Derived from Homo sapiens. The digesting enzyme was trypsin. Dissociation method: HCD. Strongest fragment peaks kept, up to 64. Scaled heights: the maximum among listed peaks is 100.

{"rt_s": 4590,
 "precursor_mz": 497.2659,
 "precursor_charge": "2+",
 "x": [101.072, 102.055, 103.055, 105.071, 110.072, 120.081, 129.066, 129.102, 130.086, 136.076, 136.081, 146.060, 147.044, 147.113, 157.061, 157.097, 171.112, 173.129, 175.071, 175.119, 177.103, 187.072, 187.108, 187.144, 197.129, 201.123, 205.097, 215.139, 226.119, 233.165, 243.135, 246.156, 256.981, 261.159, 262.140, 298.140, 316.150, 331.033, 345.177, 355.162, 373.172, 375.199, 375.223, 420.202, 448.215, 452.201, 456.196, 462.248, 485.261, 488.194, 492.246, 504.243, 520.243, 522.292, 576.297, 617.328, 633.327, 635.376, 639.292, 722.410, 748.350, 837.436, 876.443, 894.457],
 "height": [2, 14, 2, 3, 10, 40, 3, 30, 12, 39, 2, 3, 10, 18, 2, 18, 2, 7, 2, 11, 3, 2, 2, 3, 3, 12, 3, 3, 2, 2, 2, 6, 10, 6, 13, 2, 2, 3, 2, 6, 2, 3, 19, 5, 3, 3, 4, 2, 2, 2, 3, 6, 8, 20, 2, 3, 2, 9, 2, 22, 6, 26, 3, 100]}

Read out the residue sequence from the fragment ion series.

The neutral mass calculated from the precursor m/z 497.2659 and charge 2+ is 992.517 Da.

Here is the y series, read from the C-terminus and starting from water plus a proton (19.018):
y1 147.113: +128.095 = K
y2 262.140: +115.027 = D
y3 375.223: +113.083 = L/I
y4 522.292: +147.069 = F
y5 635.376: +113.084 = L/I
y6 722.410: +87.034 = S
y7 837.436: +115.026 = a gap consistent with D
y8 894.457: +57.021 = G
From the last y ion up to MH+: 99.07 = V

These steps get as far as VG[gap 115.026]SLFLDK, leaving the gaps open. Any L could be I.

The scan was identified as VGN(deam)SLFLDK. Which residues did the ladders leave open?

N(deam) weighs 115.027, for the gap of 115.026.
The peptide's calculated mass is 992.518 Da.

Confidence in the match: 99%
Fragment ions: 147.11 -> y1, 262.14 -> y2, 375.22 -> y3, 522.29 -> y4, 635.38 -> y5, 722.41 -> y6, 837.44 -> y7, 894.46 -> y8, 157.10 -> b2, 130.09 -> y1-NH3, 876.44 -> y8-H2O, 129.10 -> a2, 173.13 -> internal SL-CO, 201.12 -> internal SL, 233.17 -> internal LF-CO, 261.16 -> internal LF, 298.14 -> internal N(deam)SL-H2O, 316.15 -> internal N(deam)SL, 373.17 -> internal GN(deam)SL, 120.08 -> imm. F